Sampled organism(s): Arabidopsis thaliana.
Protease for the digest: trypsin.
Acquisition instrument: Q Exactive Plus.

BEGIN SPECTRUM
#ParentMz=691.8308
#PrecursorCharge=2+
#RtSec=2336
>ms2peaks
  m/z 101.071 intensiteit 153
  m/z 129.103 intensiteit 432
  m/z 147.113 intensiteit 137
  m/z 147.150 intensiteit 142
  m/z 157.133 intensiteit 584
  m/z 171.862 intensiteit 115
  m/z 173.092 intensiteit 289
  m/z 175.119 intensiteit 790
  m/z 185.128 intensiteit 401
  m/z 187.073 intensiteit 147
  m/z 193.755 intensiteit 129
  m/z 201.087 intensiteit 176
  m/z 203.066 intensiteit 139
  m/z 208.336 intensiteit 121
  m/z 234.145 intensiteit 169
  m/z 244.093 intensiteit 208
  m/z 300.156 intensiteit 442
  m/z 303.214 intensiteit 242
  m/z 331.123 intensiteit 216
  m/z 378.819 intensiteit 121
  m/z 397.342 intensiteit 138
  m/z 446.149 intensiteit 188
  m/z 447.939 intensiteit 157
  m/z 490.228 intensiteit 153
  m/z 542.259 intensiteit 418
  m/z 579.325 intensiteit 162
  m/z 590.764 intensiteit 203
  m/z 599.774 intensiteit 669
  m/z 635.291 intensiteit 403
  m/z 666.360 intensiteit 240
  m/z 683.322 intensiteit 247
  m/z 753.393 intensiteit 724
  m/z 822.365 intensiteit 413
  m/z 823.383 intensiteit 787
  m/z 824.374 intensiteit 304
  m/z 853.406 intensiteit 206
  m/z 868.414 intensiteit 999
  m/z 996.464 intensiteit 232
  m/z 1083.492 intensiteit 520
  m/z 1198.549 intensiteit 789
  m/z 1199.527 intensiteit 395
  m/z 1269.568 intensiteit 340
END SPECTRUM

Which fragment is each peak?
101.071 = immonium Q, 157.133 = a2, 175.119 = y1, 185.128 = b2, 187.073 = internal AD, 203.066 = internal DS, 244.093 = internal QD, 300.156 = b3, 303.214 = y2, 331.123 = internal DSQ, 490.228 = y8-NH3²⁺, 542.259 = y9²⁺, 579.325 = y4, 590.764 = y10-H2O²⁺, 599.774 = y10²⁺, 635.291 = y11²⁺, 666.360 = y5, 683.322 = prec-NH3²⁺, 753.393 = y6, 868.414 = y7, 996.464 = y8, 1083.492 = y9, 1198.549 = y10, 1269.568 = y11

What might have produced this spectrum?
IADSQDSSFEKR
ID confidence: high, 99%